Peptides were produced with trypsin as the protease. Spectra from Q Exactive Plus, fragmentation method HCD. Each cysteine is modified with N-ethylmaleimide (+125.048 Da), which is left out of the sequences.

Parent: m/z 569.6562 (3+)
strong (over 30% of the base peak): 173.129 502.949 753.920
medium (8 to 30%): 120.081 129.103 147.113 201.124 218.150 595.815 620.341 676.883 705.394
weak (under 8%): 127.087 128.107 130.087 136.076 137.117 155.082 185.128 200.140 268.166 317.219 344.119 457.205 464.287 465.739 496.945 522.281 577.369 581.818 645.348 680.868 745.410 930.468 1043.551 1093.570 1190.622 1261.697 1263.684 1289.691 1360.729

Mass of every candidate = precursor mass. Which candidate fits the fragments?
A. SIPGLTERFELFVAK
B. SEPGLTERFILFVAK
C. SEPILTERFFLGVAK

A (SIPGLTERFELFVAK). Match counts for b and y ions: 11 for A, 6 for B and 4 for C.

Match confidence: 99%
Peak assignments: 502.949 (y13^3); 753.920 (y13^2); 173.129 (a2); 705.394 (y12^2); 201.124 (b2); 218.150 (y2); 120.081 (immonium F); 147.113 (y1); 676.883 (y11^2); 129.103 (y1-18); 620.341 (y10^2); 155.082 (int PG); 130.087 (y1-17); 317.219 (y3); 200.140 (y2-18); 268.166 (int IPG); 577.369 (y5); 464.287 (y4); 127.087 (int PG-28); 745.410 (b13^2)